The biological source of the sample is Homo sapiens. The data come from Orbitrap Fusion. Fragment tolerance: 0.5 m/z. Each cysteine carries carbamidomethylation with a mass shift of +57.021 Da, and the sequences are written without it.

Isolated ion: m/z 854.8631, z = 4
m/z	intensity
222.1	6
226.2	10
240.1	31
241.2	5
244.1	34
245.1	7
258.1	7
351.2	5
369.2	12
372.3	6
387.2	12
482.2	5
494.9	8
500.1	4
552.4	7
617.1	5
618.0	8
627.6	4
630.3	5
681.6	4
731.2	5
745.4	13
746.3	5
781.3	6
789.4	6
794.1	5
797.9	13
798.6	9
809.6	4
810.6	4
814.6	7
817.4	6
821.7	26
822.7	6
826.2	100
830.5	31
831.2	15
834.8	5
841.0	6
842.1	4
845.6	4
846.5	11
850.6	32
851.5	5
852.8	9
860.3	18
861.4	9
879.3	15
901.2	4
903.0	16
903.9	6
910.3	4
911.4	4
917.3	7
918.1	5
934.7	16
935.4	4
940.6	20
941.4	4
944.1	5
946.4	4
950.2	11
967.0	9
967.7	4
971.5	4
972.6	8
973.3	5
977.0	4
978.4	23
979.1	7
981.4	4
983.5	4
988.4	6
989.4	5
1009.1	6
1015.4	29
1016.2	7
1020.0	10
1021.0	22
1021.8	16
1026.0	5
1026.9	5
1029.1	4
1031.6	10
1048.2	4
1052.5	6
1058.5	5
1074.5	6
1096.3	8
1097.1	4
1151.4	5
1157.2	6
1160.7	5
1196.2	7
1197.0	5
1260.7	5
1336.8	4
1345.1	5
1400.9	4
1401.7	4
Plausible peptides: {"EKEIS[+79.9663]DDEAEEEKGEKEEEDKDDEEKPK": 0.99}
PTMs: phosphorylation on S5
Elemental formula: C135H215N34O67P
Error: +1.0 ppm
Protein match: Heat shock protein HSP 90-beta (HSP90AB1, P08238)
Residues: 222-249
Species: Homo sapiens
Precursor neutral mass: 3415.423 Da
Residues the ladder does not order: E1-K2, I4-D7, G14-D20, P27-K28
Ion assignments: 226.2 y2-H2O, 240.1 b2-H2O, 244.1 y2, 258.1 b2, 369.2 b3-H2O, 372.3 y3, 387.2 b3, 482.2 b4-H2O, 630.3 y5, 745.4 y6, 746.3 y6 iso1, 797.9 y20(3+) or b13-H2O(2+), 826.2 b14-H2O(2+), 830.5 p-H3PO4(4+), 850.6 p-H2O(4+), 860.3 y7, 861.4 y7 iso1, 879.3 b7-H2O or y22(3+), 903.0 y15(2+), 967.0 y16(2+), 978.4 y25-H3PO4(3+), 988.4 y8, 1031.6 y17(2+), 1160.7 y19(2+), 1196.2 y20(2+), 1260.7 y21(2+), 1345.1 b23-H3PO4(2+)